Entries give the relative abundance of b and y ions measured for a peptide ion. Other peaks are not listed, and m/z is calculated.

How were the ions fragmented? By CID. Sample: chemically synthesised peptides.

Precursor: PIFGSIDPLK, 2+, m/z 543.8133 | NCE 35
	{211.144, 184} [b2]
	{260.197, 6} [y2]
	{293.184, 1} [y5++]
	{357.250, 356} [y3]
	{358.213, 109} [b3]
	{365.211, 1} [y7++]
	{415.234, 23} [b4]
	{438.745, 11} [y8++]
	{472.277, 29} [y4]
	{495.287, 10} [y9++]
	{502.266, 21} [b5]
	{585.361, 32} [y5]
	{615.350, 11} [b6]
	{672.393, 55} [y6]
	{729.414, 210} [y7]
	{730.377, 422} [b7]
	{827.430, 1} [b8]
	{876.483, 999} [y8]
	{940.514, 30} [b9]
	{989.567, 45} [y9]

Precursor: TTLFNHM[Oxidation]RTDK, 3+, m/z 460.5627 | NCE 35
	{147.113, 6} [y1]
	{203.103, 59} [b2]
	{260.148, 1} [y4++]
	{262.140, 1} [y2]
	{316.187, 3} [b3]
	{333.666, 6} [y5++]
	{357.682, 1} [b6++]
	{363.187, 2} [y3]
	{402.195, 8} [y6++]
	{431.200, 2} [b7++]
	{463.255, 1} [b4]
	{509.250, 1} [b8++]
	{519.289, 2} [y4]
	{532.751, 226} [y8++]
	{559.774, 2} [b9++]
	{577.298, 2} [b5]
	{589.293, 999} [y9++]
	{617.288, 63} [b10++]
	{639.817, 98} [y10++]
	{666.324, 2} [y5]
	{714.357, 1} [b6]
	{803.383, 1} [y6]
	{861.392, 1} [b7]
	{917.426, 1} [y7]
	{1017.493, 1} [b8]
	{1064.494, 1} [y8]
	{1118.541, 1} [b9]

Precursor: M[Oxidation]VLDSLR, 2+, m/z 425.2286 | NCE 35
	{175.119, 45} [y1]
	{247.111, 288} [b2]
	{288.203, 26} [y2]
	{302.177, 12} [y5++]
	{360.195, 164} [b3]
	{375.235, 102} [y3]
	{475.222, 50} [b4]
	{490.262, 376} [y4]
	{562.254, 9} [b5]
	{603.346, 999} [y5]
	{675.338, 8} [b6]
	{702.414, 43} [y6]

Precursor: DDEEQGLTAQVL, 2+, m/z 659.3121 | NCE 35
	{231.061, 53} [b2]
	{231.170, 53} [y2]
	{359.229, 86} [y3]
	{360.104, 59} [b3]
	{430.266, 203} [y4]
	{489.146, 190} [b4]
	{531.314, 899} [y5]
	{617.205, 307} [b5]
	{644.398, 184} [y6]
	{674.226, 65} [b6]
	{701.419, 263} [y7]
	{787.310, 999} [b7]
	{829.478, 158} [y8]
	{888.358, 293} [b8]
	{958.520, 51} [y9]
	{959.395, 108} [b9]
	{1087.454, 203} [b10]
	{1087.563, 203} [y10]
	{1186.522, 60} [b11]

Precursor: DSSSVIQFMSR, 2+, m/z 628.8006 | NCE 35
	{175.119, 2} [y1]
	{203.066, 19} [b2]
	{262.151, 195} [y2]
	{290.098, 27} [b3]
	{334.663, 14} [y5++]
	{377.130, 38} [b4]
	{391.205, 17} [y6++]
	{393.191, 166} [y3]
	{476.199, 488} [b5]
	{484.255, 23} [y8++]
	{527.771, 208} [y9++]
	{540.260, 430} [y4]
	{571.287, 192} [y10++]
	{589.283, 460} [b6]
	{668.318, 642} [y5]
	{717.341, 147} [b7]
	{781.403, 999} [y6]
	{864.410, 150} [b8]
	{880.471, 209} [y7]
	{967.503, 114} [y8]
	{995.450, 181} [b9]
	{1054.535, 28} [y9]
	{1082.482, 71} [b10]

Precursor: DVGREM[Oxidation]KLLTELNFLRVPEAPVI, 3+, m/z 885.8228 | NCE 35
	{279.138, 3} [b5++]
	{328.223, 104} [y3]
	{399.260, 49} [y4]
	{428.225, 1} [b4]
	{473.245, 2} [b8++]
	{497.308, 14} [y9++]
	{528.303, 30} [y5]
	{557.268, 6} [b5]
	{580.311, 43} [b10++]
	{625.356, 266} [y6]
	{644.832, 19} [b11++]
	{684.406, 15} [y12++]
	{701.374, 42} [b12++]
	{704.303, 24} [b6]
	{724.424, 69} [y7]
	{758.395, 41} [b13++]
	{799.451, 39} [y14++]
	{831.930, 148} [b14++]
	{832.398, 148} [b7]
	{880.525, 35} [y8]
	{912.535, 24} [y16++]
	{945.482, 22} [b8]
	{966.522, 219} [b16++]
	{976.583, 7} [y17++]
	{993.609, 47} [y9]
	{1016.056, 999} [b17++]
	{1058.566, 36} [b9]
	{1114.622, 24} [y19++]
	{1129.104, 131} [b19++]
	{1140.678, 27} [y10]
	{1159.614, 6} [b10]
	{1164.623, 843} [b20++]
	{1192.672, 12} [y20++]
	{1213.149, 8} [b21++]
	{1254.720, 39} [y11]
	{1262.683, 59} [b22++]
	{1270.717, 7} [y22++]
	{1288.657, 11} [b11]
	{1367.805, 15} [y12]
	{1597.895, 11} [y14]
	{1952.158, 1} [y17]

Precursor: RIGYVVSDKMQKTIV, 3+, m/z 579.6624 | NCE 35
	{231.170, 62} [y2]
	{270.192, 11} [b2]
	{295.176, 19} [b5++]
	{327.214, 21} [b3]
	{332.218, 18} [y3]
	{344.711, 79} [b6++]
	{360.210, 28} [y6++]
	{388.227, 56} [b7++]
	{424.257, 174} [y7++]
	{460.313, 64} [y4]
	{490.277, 237} [b4]
	{509.788, 24} [b9++]
	{525.287, 295} [y9++]
	{575.308, 10} [b10++]
	{588.372, 46} [y5]
	{589.346, 500} [b5]
	{624.355, 5} [y11++]
	{639.337, 142} [b11++]
	{688.414, 314} [b6]
	{703.385, 999} [b12++]
	{719.412, 125} [y6]
	{734.397, 12} [y13++]
	{753.909, 305} [b13++]
	{775.446, 77} [b7]
	{790.939, 25} [y14++]
	{810.451, 340} [b14++]
	{847.507, 29} [y7]
	{890.473, 216} [b8]
	{962.534, 29} [y8]
	{1018.568, 45} [b9]
	{1049.566, 40} [y9]
	{1149.609, 22} [b10]
	{1277.667, 5} [b11]

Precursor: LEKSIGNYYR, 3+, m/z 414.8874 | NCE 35
	{175.119, 136} [y1]
	{186.118, 23} [b3++]
	{243.134, 158} [b2]
	{251.126, 98} [y3++]
	{286.176, 118} [b5++]
	{308.148, 57} [y4++]
	{314.687, 35} [b6++]
	{336.659, 236} [y5++]
	{338.182, 203} [y2]
	{371.229, 175} [b3]
	{371.708, 175} [b7++]
	{393.201, 198} [y6++]
	{436.717, 36} [y7++]
	{453.240, 44} [b8++]
	{458.261, 23} [b4]
	{500.764, 999} [y8++]
	{501.246, 999} [y3]
	{534.772, 33} [b9++]
	{565.285, 455} [y9++]
	{571.345, 85} [b5]
	{615.289, 135} [y4]
	{628.366, 47} [b6]
	{672.310, 58} [y5]
	{742.409, 32} [b7]
	{872.426, 13} [y7]
	{905.473, 1} [b8]

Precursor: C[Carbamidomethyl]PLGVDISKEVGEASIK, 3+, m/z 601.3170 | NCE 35
	{258.091, 71} [b2]
	{260.197, 30} [y2]
	{274.158, 7} [y5++]
	{302.669, 7} [y6++]
	{347.229, 41} [y3]
	{352.203, 24} [y7++]
	{371.175, 295} [b3]
	{416.724, 9} [y8++]
	{418.266, 160} [y4]
	{428.196, 34} [b4]
	{480.772, 135} [y9++]
	{485.755, 18} [b9++]
	{524.288, 153} [y10++]
	{527.265, 65} [b5]
	{547.309, 50} [y5]
	{550.276, 91} [b10++]
	{580.830, 383} [y11++]
	{604.330, 77} [y6]
	{628.321, 10} [b12++]
	{638.343, 399} [y12++]
	{642.292, 163} [b6]
	{687.877, 155} [y13++]
	{692.842, 23} [b13++]
	{703.398, 270} [y7]
	{716.388, 999} [y14++]
	{728.361, 35} [b14++]
	{755.376, 125} [b7]
	{771.877, 29} [b15++]
	{772.930, 744} [y15++]
	{821.457, 219} [y16++]
	{828.419, 38} [b16++]
	{832.441, 298} [y8]
	{842.408, 92} [b8]
	{960.536, 39} [y9]
	{970.503, 41} [b9]
	{1047.568, 40} [y10]
	{1099.545, 7} [b10]
	{1160.652, 5} [y11]
	{1198.614, 5} [b11]
	{1275.679, 4} [y12]
	{1431.769, 1} [y14]
	{1455.715, 1} [b14]
	{1542.747, 1} [b15]